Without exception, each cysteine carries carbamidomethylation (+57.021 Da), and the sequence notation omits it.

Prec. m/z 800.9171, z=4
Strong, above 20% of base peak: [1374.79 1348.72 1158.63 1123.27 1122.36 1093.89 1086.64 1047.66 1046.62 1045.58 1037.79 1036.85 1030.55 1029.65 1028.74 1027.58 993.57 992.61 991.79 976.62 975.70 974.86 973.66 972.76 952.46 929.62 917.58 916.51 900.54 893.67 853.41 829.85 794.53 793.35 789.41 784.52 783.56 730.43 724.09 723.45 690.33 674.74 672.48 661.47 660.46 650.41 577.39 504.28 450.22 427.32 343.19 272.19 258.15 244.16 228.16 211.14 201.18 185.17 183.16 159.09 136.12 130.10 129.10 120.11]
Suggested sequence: ELHIGDQISLLPDQHVFEVIQEPISESK
Confidence: 90%
Could also be: none in contention
Mods: none | Formula: C143H226N36O47 | Calculated monoisotopic mass: 3199.6401 Da | Matched intensity: 24% | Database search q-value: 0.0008 | From protein: PBZ-type domain-containing protein (A0A913XU26) | Protein positions: 83-110 | Order not shown by the fragments: E1-Q7, I8-L11, P12-E18, P23-I24, S25-K28
Marked peaks:
- F immonium, 120.11
- y1-H2O, 129.10
- y4, 450.22
- y6, 660.46
- y7, 789.41
- b7, 793.35
- b7 M+1, 794.53
- y8-NH3, 900.54
- y8, 917.58
- y17(2+), 991.79
- b18-H2O(2+), 1027.58
- y9, 1030.55
- b18(2+), 1036.85

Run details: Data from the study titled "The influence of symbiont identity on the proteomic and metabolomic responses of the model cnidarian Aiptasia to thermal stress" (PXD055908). Source organism: Exaiptasia diaphana. Sample details: material: host tissue fraction (symbionts removed). The protease here was trypsin. Peptides were fragmented with HCD and the spectra were recorded on Orbitrap Fusion Lumos. MS2 resolution: low (0.5 m/z tolerance).